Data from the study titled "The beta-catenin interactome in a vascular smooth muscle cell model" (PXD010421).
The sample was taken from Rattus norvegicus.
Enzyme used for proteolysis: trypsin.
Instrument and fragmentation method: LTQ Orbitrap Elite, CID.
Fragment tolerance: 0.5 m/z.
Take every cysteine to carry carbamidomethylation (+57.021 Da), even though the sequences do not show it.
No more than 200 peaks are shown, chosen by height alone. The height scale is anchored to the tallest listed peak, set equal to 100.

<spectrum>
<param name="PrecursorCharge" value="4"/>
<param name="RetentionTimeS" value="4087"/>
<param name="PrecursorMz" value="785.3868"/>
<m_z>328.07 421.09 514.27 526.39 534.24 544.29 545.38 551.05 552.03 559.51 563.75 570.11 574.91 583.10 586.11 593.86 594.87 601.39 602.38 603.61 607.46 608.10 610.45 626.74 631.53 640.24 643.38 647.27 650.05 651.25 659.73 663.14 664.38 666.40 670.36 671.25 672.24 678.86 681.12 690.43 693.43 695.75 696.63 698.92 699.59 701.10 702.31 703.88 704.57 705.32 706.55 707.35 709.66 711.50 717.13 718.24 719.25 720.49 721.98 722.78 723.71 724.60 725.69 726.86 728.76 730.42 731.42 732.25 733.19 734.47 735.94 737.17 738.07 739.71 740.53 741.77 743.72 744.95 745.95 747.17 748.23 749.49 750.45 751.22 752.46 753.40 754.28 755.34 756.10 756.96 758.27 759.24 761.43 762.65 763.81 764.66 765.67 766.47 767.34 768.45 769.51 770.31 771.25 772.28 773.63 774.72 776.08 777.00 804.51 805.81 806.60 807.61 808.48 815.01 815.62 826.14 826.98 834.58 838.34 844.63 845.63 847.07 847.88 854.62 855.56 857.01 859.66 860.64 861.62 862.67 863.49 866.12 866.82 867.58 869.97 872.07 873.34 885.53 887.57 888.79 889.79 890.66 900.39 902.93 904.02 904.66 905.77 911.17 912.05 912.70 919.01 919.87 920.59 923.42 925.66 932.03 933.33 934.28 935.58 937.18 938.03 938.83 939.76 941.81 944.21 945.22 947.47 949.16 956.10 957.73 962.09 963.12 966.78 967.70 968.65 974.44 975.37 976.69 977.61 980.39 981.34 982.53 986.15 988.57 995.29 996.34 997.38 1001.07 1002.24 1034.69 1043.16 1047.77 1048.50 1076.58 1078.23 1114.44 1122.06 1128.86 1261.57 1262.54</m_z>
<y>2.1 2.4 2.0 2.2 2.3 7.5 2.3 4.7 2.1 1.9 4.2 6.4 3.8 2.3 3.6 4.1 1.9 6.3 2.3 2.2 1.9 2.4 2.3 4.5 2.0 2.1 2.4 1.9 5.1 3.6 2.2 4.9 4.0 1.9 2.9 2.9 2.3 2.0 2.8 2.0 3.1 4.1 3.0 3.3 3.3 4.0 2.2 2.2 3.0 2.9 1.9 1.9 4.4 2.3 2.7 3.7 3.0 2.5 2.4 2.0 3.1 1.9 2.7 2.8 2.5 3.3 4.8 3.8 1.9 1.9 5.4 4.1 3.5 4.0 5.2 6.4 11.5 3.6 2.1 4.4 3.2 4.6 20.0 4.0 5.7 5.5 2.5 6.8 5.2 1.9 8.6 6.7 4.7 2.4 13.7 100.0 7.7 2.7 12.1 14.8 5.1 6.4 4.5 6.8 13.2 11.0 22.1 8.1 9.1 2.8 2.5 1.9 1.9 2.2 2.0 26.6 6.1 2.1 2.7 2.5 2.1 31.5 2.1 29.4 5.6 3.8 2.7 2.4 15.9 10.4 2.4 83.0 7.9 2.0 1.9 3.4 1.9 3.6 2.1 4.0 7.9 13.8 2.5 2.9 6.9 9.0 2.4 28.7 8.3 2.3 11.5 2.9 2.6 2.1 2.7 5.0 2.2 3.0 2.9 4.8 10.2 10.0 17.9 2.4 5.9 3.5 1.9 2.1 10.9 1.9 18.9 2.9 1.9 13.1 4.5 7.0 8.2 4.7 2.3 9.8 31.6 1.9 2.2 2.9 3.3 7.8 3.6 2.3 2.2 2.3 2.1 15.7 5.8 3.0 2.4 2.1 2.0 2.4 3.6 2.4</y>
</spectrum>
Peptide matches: no peptide assigned